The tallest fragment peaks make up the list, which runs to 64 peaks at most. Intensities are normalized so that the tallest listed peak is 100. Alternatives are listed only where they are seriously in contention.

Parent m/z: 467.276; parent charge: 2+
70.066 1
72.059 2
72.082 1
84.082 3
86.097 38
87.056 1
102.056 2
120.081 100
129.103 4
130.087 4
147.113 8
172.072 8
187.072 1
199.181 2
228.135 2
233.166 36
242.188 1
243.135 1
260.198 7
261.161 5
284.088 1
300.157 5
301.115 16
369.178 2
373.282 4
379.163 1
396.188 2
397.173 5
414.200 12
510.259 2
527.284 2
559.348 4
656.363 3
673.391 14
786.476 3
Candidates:
#1 FLNGELIK	0.99
Mods: none | Chemical formula: C44H72N10O12 | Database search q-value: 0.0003 | Precursor neutral mass: 932.537 Da
Peaks accounted for:
70.066 1 n/a
72.059 2 n/a
72.082 1 n/a
84.082 3 immonium K-NH3
86.097 38 immonium L/I
87.056 1 immonium N
102.056 2 immonium E
120.081 100 immonium F
129.103 4 y1-H2O
130.087 4 y1-NH3
147.113 8 y1
172.072 8 internal NG
187.072 1 internal GE
199.181 2 n/a
228.135 2 internal LN
233.166 36 a2
242.188 1 y2-H2O
243.135 1 internal EL
260.198 7 y2
261.161 5 b2
284.088 1 n/a
300.157 5 internal GEL
301.115 16 internal NGE
369.178 2 n/a
373.282 4 y3
379.163 1 n/a
396.188 2 n/a
397.173 5 n/a
414.200 12 internal LNGE
510.259 2 n/a
527.284 2 n/a
559.348 4 y5
656.363 3 y6-NH3
673.391 14 y6
786.476 3 y7

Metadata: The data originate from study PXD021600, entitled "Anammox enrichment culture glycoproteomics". Species listed for the study: Candidatus Kuenenia stuttgartensis and Candidatus Brocadia sapporoensis. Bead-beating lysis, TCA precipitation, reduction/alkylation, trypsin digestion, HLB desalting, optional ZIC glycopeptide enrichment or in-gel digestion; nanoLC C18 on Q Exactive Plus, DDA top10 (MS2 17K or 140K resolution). Sample details: material: enrichment culture biomass. The protease used was trypsin. Frag. method: HCD.